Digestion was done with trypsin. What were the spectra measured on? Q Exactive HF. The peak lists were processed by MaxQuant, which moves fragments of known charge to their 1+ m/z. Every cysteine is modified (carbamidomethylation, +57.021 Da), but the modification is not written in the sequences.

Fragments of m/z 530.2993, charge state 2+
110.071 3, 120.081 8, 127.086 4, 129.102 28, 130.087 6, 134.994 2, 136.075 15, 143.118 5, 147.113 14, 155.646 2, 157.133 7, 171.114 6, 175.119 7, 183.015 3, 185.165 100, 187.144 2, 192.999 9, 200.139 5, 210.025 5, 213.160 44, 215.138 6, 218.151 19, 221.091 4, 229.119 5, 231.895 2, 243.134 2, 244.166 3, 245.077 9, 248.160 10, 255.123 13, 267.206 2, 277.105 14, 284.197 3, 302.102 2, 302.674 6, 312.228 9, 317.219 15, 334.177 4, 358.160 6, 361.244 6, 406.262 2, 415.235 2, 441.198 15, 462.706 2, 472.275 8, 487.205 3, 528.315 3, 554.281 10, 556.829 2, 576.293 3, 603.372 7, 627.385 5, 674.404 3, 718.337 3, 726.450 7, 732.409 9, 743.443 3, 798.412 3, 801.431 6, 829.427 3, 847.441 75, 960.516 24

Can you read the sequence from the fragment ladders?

Since the precursor at m/z 530.2993 has charge 2+, its neutral mass is 1058.584 Da.

We read the y series from the C-terminus, starting from water plus a proton (19.018):
y1 147.113: +128.095 = K
y2 248.160: +101.047 = T
y3 361.244: +113.084 = L/I
y5 603.372: +242.128 = a gap that may be E + L/I, or K + N (this step gives no order)
y6 732.409: +129.037 = E
y7 847.441: +115.032 = D
y8 960.516: +113.075 = L/I
From the end of the y ladder to the whole peptide (MH+): 99.08 = V

That gives VLDE[242.128]LTK; these steps do not settle the rest. Each L may be isoleucine.

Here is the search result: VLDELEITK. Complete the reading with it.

242.128 = LE (calculated 242.127)
Its calculated mass is 1058.586 Da, and the precursor gives 1058.584.

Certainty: 99%
Peak annotations:
mz,ion
129.102,y(1)-H2O
130.087,y(1)-NH3
147.113,y(1)
185.165,a(2)
187.144,internal IT-CO
213.160,b(2)
215.138,internal IT
229.119,internal LD
243.134,internal EL
245.077,internal DE
248.160,y(2)
358.160,internal LDE
361.244,y(3)
472.275,y(4)-H2O
487.205,internal DELE
603.372,y(5)
732.409,y(6)
829.427,y(7)-H2O
847.441,y(7)
960.516,y(8)